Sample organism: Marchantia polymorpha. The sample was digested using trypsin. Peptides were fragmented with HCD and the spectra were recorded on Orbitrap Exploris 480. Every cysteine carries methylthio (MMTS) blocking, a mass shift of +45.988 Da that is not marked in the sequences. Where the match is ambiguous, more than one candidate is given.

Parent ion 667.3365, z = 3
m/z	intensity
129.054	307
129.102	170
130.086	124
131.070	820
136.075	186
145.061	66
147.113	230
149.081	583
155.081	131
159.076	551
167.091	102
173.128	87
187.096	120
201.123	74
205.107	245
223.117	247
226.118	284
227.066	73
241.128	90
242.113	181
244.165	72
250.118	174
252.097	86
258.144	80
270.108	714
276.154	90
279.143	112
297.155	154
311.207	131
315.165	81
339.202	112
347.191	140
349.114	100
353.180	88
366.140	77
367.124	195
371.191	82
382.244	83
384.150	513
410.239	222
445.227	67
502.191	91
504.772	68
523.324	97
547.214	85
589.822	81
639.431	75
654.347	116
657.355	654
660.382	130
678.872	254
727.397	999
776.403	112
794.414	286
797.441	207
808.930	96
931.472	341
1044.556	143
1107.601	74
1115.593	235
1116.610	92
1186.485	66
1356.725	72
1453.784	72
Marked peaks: 147.113: y1 | 276.154: y2 | 347.191: y3 | 657.355: y6 | 794.414: y7 | 931.472: y8 | 1044.556: y9 | 1115.593: y10 | 1356.725: y13 | 678.872: y13++ | 1453.784: y14 | 727.397: y14++ | 808.930: y15++ | 270.108: b2 | 384.150: b3 | 547.214: b4 | 129.102: y1-H2O | 130.086: y1-NH3 | 258.144: y2-H2O | 776.403: y7-H2O | 252.097: b2-H2O | 366.140: b3-H2O | 367.124: b3-NH3 | 242.113: a2 | 155.081: internal-PG | 226.118: internal-PGA | 339.202: internal-PGAI | 410.239: internal-PGAIA | 523.324: internal-PGAIAI | 136.075: imm(Y)
Putative IDs:
1) [Delta:H(2)C(2)]-DQNYPGAIAIHHPNVAEK (favoured, 80%)